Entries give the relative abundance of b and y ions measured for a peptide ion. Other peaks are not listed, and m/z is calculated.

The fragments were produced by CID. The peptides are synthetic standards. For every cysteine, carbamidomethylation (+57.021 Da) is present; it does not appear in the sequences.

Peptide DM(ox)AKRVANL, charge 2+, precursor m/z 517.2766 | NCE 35
• m=246.145 i=9 <y2>
• m=263.070 i=9 <b2>
• m=334.107 i=9 <b3>
• m=386.245 i=13 <y7++>
• m=394.708 i=13 <b7++>
• m=451.729 i=39 <b8++>
• m=459.763 i=100 <y8++>
• m=572.352 i=13 <y5>
• m=618.303 i=4 <b5>
• m=700.446 i=9 <y6>
• m=717.371 i=4 <b6>
• m=771.484 i=17 <y7>
• m=788.408 i=13 <b7>

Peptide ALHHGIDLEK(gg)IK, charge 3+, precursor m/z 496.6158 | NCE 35
• m=147.113 i=3 <y1>
• m=185.128 i=7 <b2>
• m=258.638 i=4 <b5++>
• m=260.197 i=10 <y2>
• m=315.180 i=29 <b6++>
• m=316.192 i=1 <y4++>
• m=322.187 i=5 <b3>
• m=372.693 i=100 <b7++>
• m=429.235 i=70 <b8++>
• m=430.248 i=15 <y6++>
• m=459.246 i=26 <b4>
• m=486.790 i=12 <y7++>
• m=502.335 i=24 <y3>
• m=515.301 i=5 <y8++>
• m=516.268 i=6 <b5>
• m=583.830 i=15 <y9++>
• m=614.825 i=36 <b10++>
• m=629.352 i=18 <b6>
• m=631.377 i=61 <y4>
• m=652.359 i=84 <y10++>
• m=671.367 i=29 <b11++>
• m=708.902 i=4 <y11++>
• m=744.461 i=53 <y5>
• m=857.463 i=6 <b8>
• m=859.488 i=28 <y6>
• m=986.505 i=3 <b9>
• m=1029.594 i=3 <y8>

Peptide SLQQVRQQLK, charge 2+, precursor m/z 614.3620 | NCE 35
• m=201.123 i=12 <b2>
• m=260.197 i=27 <y2>
• m=329.182 i=17 <b3>
• m=336.711 i=3 <y5++>
• m=356.709 i=4 <b6++>
• m=386.245 i=2 <y6++>
• m=388.255 i=11 <y3>
• m=420.738 i=11 <b7++>
• m=450.275 i=21 <y7++>
• m=457.241 i=17 <b4>
• m=484.767 i=35 <b8++>
• m=514.304 i=100 <y8++>
• m=516.314 i=16 <y4>
• m=541.309 i=17 <b9++>
• m=556.309 i=16 <b5>
• m=570.846 i=24 <y9++>
• m=672.415 i=86 <y5>
• m=712.410 i=42 <b6>
• m=771.484 i=50 <y6>
• m=840.469 i=29 <b7>
• m=899.542 i=59 <y7>
• m=968.527 i=83 <b8>
• m=1027.601 i=25 <y8>
• m=1081.611 i=97 <b9>

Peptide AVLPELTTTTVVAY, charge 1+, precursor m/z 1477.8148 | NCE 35
• m=623.376 i=4 <b6>
• m=724.424 i=6 <b7>
• m=754.398 i=3 <y7>
• m=825.472 i=13 <b8>
• m=855.446 i=3 <y8>
• m=926.519 i=15 <b9>
• m=1027.567 i=14 <b10>
• m=1126.635 i=68 <b11>
• m=1194.625 i=10 <y11>
• m=1225.704 i=100 <b12>
• m=1296.741 i=96 <b13>
• m=1307.709 i=6 <y12>

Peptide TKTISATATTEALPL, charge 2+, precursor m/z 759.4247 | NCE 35
• m=229.155 i=18 <y2>
• m=230.150 i=2 <b2>
• m=342.239 i=2 <y3>
• m=444.282 i=2 <b4>
• m=531.314 i=1 <b5>
• m=588.809 i=1 <b12++>
• m=602.351 i=4 <b6>
• m=643.366 i=2 <y6>
• m=645.351 i=4 <b13++>
• m=693.877 i=5 <b14++>
• m=703.398 i=11 <b7>
• m=744.414 i=2 <y7>
• m=774.436 i=3 <b8>
• m=815.451 i=2 <y8>
• m=875.483 i=2 <b9>
• m=916.499 i=1 <y9>
• m=976.531 i=2 <b10>
• m=1074.568 i=1 <y11>
• m=1105.573 i=2 <b11>
• m=1176.611 i=5 <b12>
• m=1289.695 i=100 <b13>